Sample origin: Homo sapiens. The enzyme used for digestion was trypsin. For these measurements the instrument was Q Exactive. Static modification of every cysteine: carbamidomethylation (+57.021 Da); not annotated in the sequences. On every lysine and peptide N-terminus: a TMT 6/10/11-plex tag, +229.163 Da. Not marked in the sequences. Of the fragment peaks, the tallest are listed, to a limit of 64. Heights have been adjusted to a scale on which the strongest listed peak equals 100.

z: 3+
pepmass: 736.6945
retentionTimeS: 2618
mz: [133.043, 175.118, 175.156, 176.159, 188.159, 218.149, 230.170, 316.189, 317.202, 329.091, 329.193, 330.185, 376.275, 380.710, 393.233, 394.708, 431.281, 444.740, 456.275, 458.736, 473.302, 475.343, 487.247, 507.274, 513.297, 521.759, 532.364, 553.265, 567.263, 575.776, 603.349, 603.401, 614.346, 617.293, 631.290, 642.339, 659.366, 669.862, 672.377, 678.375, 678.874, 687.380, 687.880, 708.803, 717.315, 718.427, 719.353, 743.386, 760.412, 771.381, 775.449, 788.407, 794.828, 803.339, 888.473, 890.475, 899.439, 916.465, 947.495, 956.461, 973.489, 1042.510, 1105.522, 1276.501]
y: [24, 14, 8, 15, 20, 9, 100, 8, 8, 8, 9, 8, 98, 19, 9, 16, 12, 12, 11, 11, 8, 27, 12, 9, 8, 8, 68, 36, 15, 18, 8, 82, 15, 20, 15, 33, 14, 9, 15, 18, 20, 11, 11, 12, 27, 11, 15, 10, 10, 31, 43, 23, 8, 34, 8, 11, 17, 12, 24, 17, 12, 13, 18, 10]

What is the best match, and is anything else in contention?
SRGEEQGCQGDGDAGVK
Match confidence: almost certain

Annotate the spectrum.
133.043 -> C(cam) immonium, 230.170 -> intact tag, 317.202 -> b1, 330.185 -> b4++, 376.275 -> y1, 394.708 -> b5++, 456.275 -> b2-NH3, 458.736 -> b6++, 473.302 -> b2, 475.343 -> y2, 487.247 -> b7++, 513.297 -> b3-NH3, 532.364 -> y3, 567.263 -> b8++, 603.401 -> y4, 631.290 -> b9++, 642.339 -> b4-NH3, 659.366 -> b4, 708.803 -> b11-NH3++, 717.315 -> b11++, 718.427 -> y5, 760.412 -> a5, 771.381 -> b5-NH3, 775.449 -> y6, 788.407 -> b5, 794.828 -> b13-NH3++, 803.339 -> b13++, 888.473 -> a6, 890.475 -> y7, 899.439 -> b6-NH3, 916.465 -> b6, 947.495 -> y8, 956.461 -> b7-NH3, 973.489 -> b7

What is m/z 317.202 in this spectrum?
The ion observed at m/z 317.202 is b1. It represents the first residue (S), charge 1+.